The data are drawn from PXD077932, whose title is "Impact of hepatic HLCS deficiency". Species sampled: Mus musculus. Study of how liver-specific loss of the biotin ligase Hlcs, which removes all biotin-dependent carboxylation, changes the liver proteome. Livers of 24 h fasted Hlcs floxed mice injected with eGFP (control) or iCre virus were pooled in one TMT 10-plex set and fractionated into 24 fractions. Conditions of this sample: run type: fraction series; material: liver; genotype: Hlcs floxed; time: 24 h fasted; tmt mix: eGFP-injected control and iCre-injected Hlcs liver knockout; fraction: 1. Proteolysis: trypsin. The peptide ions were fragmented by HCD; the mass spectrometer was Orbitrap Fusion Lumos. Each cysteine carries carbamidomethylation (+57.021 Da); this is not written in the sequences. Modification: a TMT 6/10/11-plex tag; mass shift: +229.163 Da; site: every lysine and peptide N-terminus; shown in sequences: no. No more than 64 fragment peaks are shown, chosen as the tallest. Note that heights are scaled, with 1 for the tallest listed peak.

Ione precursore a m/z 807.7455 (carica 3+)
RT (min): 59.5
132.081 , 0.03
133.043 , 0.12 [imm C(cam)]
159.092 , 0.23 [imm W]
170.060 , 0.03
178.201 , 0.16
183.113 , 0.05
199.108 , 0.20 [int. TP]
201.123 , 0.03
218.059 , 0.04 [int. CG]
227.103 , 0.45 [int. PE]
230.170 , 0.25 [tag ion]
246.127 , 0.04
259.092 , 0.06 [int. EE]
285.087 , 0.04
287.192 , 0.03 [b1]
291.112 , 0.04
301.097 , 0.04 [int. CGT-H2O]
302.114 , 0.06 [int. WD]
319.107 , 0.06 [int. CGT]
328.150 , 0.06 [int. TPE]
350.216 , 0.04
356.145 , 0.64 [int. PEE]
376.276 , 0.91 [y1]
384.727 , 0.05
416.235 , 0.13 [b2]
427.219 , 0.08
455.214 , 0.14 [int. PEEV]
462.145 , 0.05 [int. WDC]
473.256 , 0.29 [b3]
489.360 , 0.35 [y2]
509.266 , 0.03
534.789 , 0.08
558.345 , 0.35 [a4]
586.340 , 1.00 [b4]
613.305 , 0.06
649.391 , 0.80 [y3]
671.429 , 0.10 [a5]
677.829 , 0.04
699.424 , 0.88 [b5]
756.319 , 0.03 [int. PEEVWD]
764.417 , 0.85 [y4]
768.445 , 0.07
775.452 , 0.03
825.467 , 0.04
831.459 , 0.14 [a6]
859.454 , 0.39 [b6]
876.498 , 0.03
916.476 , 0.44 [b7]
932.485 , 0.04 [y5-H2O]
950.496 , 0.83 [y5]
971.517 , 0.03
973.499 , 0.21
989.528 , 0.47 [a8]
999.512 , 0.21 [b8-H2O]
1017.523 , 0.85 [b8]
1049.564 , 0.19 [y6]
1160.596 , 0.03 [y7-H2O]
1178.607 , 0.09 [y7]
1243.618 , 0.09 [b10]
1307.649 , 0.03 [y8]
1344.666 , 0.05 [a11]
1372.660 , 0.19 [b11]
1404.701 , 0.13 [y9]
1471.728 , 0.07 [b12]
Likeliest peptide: GEGILCGTPEEVWDCIK (prob. 0.99)
Mass error: +1.0 ppm
Explained intensity: 91%
Backbone bonds with an ion: 16 of 16
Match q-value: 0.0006
Protein: StAR-related lipid transfer protein 5 (Stard5, Q9EPQ7)
Position in protein: 53-69
Observed mass: 2420.215 Da
Stretches of unproven order: none